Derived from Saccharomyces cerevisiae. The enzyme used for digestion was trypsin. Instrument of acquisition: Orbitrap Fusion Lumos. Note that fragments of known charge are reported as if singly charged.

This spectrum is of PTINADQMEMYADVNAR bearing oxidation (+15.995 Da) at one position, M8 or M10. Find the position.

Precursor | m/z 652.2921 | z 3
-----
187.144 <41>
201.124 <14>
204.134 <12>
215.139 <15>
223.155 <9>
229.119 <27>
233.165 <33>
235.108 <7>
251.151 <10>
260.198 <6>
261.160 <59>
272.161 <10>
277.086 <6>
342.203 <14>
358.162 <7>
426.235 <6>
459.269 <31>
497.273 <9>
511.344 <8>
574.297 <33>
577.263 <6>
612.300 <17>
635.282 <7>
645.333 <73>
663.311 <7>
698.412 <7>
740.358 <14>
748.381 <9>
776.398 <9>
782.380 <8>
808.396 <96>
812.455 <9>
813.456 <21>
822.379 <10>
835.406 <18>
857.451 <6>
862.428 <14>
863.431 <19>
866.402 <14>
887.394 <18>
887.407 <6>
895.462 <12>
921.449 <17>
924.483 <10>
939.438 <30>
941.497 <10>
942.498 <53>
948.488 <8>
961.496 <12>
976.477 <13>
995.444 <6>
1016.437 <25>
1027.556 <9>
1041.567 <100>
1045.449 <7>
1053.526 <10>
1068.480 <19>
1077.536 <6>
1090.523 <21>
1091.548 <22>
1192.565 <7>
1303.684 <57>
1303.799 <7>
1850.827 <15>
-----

Site assignment: M8 (PTINADQM(ox)EMYADVNAR). With the modification on M8 there is a fit to y8 at 939.438, b9 at 1016.437 and y9 at 1068.480; with it on M10 there is not.

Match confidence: very strong, 99%
Identified fragments:
| m/z | ion |
|---|---|
| 459.269 | y4 |
| 574.297 | y5 |
| 645.333 | y6 |
| 808.396 | y7 |
| 939.438 | y8 |
| 1068.480 | y9 |
| 426.235 | b4 |
| 497.273 | b5 |
| 612.300 | b6 |
| 740.358 | b7 |
| 887.394 | b8 |
| 1016.437 | b9 |